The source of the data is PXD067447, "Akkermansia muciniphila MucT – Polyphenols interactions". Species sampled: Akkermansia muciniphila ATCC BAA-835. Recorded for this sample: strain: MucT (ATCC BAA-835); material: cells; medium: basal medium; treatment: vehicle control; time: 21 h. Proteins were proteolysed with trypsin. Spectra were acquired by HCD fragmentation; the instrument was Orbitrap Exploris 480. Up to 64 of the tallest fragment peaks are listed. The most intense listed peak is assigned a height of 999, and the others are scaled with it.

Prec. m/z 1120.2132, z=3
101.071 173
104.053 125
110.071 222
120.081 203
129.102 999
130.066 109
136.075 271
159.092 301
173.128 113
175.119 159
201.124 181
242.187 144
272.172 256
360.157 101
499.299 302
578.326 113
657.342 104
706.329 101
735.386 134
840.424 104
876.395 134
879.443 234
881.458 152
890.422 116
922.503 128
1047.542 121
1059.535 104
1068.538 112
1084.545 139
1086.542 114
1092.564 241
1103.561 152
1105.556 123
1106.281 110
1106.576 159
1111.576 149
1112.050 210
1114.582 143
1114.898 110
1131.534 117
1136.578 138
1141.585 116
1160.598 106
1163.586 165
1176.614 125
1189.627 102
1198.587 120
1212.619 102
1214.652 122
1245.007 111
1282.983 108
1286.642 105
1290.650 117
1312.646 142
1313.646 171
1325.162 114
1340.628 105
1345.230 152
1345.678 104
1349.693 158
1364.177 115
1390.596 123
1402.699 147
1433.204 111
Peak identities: y1 = 175.12, y4 = 499.30, b9 = 840.42, b11 = 1086.54, b13 = 1312.65, b11-H2O = 1068.54, imm. Q = 101.07, imm. F = 120.08, imm. Y = 136.08, b13+i = 1313.65
Proposed peptides:
1. AAEQQAAAVVFPELCITGYSCGDLFFQPNLR (low)